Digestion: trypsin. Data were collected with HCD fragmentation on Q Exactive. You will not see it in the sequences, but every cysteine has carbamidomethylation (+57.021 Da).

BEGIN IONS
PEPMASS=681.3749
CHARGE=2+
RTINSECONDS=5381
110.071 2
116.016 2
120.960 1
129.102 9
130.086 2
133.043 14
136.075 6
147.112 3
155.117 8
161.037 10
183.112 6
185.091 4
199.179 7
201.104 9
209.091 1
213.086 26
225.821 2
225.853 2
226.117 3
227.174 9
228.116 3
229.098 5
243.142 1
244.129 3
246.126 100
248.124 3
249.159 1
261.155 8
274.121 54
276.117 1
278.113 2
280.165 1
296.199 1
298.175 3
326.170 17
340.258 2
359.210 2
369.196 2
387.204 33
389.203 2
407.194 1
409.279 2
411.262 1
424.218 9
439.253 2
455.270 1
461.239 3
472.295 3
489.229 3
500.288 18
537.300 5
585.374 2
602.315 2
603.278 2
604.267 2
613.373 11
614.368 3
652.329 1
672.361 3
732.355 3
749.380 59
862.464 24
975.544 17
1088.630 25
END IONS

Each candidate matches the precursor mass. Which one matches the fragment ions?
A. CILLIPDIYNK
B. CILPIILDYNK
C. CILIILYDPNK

A: CILLIPDIYNK. How many b and y ions does each candidate match? 13 for A, 8 for B and 10 for C.

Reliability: 99%
Peak annotations: 129.10 y1-H2O | 130.09 y1-NH3 | 133.04 a1 | 136.08 imm Y | 147.11 y1 | 185.09 PD-CO internal | 199.18 IL-CO internal | 213.09 PD internal | 227.17 IL internal | 244.13 y2-NH3 | 246.13 a2 | 261.16 y2 | 274.12 b2 | 278.11 YN internal | 326.17 IPD internal | 340.26 ILL internal | 359.21 a3 | 369.20 b3-H2O | 387.20 b3 | 407.19 y3-NH3 | 424.22 y3 | 439.25 LIPD internal | 472.30 a4 | 489.23 PDIY internal | 500.29 b4 | 537.30 y4 | 585.37 a5 | 603.28 PDIYN internal | 613.37 b5 | 652.33 y5 | 732.36 y6-NH3 | 749.38 y6 | 862.46 y7 | 975.54 y8 | 1088.63 y9